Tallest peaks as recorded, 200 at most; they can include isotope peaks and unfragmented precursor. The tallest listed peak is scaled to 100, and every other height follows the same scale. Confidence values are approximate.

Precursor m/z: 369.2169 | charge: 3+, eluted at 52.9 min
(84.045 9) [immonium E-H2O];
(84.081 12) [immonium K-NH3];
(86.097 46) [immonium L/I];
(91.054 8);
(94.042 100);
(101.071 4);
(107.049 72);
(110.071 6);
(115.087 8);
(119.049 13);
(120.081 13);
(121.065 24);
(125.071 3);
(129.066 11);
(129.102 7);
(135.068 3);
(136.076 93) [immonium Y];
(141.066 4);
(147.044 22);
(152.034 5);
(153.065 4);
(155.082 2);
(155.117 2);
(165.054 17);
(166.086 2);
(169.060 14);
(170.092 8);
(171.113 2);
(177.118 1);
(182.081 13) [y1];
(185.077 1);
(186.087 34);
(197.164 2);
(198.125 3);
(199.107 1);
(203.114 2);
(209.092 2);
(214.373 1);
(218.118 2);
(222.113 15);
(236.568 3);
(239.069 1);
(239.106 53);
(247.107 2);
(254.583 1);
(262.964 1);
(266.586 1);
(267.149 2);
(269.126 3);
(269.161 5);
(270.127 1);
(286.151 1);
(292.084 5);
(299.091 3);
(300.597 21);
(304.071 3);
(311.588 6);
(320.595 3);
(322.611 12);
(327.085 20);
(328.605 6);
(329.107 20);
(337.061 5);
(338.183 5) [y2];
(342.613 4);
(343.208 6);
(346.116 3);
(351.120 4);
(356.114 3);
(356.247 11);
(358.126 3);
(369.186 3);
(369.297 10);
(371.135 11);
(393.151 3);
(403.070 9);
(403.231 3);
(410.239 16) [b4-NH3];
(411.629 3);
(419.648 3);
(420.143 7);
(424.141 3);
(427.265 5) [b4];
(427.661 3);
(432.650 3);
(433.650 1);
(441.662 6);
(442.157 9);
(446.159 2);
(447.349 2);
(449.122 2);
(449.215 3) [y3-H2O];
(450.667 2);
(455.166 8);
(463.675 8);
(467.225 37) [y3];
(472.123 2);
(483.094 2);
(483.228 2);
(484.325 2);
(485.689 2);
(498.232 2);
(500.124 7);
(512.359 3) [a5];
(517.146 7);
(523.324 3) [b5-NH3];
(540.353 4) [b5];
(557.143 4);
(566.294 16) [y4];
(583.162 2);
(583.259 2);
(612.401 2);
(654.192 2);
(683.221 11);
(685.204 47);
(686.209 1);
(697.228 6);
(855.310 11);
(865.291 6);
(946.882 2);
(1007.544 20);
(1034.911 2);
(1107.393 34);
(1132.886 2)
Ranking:
* KLANIVERY (confident, 99%)
Chemical formula: C50H84N14O14; Calculated monoisotopic mass: 1104.6291 Da; Mass error: -0.2 ppm; Bond coverage: 5 of 8; Source protein: E3 ubiquitin-protein ligase TRIM62 (TRIM62, Q9BVG3); Residues: 67-75; Protein's organism: Homo sapiens; Precursor neutral mass: 1104.629 Da; Order not shown by the fragments: K1-N4

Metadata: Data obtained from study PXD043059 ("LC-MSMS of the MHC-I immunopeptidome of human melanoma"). Organism: Homo sapiens. Sample details: extract: MHC class I immunoprecipitated peptides. No protease was added before measurement. The instrument was orbitrap.